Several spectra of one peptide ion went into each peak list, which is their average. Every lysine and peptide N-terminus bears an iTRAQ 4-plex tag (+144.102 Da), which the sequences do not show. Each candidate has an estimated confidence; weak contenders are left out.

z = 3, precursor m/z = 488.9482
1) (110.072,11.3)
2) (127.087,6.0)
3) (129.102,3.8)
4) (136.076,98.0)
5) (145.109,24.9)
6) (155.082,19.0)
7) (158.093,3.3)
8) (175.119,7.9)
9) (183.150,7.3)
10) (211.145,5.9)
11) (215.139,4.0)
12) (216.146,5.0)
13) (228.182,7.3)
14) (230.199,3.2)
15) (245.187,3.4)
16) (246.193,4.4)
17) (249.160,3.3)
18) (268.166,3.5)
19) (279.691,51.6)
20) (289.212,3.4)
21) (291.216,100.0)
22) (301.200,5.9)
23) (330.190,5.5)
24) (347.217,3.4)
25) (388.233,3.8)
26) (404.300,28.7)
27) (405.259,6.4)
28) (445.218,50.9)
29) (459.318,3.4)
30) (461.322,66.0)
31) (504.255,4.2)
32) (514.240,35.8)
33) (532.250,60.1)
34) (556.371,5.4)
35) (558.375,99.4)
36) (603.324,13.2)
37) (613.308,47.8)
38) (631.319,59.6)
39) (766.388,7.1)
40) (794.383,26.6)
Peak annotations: 127.087 (internal-PG-CO), 136.076 (imm(Y)), 145.109 (cleaved tag), 155.082 (internal-PG), 183.150 (internal-LP-CO), 211.145 (internal-LP), 216.146 (b1+), 268.166 (internal-LPG), 279.691 (y4++), 291.216 (y1+), 330.190 (b2+), 404.300 (y2+), 445.218 (b3+), 461.322 (y3+), 504.255 (a4+), 514.240 (b4-H2O+), 532.250 (b4+), 558.375 (y4+), 603.324 (a5+), 613.308 (b5-H2O+), 631.319 (b5+), 766.388 (a6+), 794.383 (b6+)
Peptide call: ANDSVYLPGIK
Confidence in the match: 0.99
Modifications: only the fixed ones
Formula: C61[13C]6H109N15[15N]2O19
Theoretical neutral mass: 1463.8228 Da
Matched intensity: 91%

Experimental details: In terms of species, the sample is from Plasmodium falciparum. Fragmentation technique: HCD.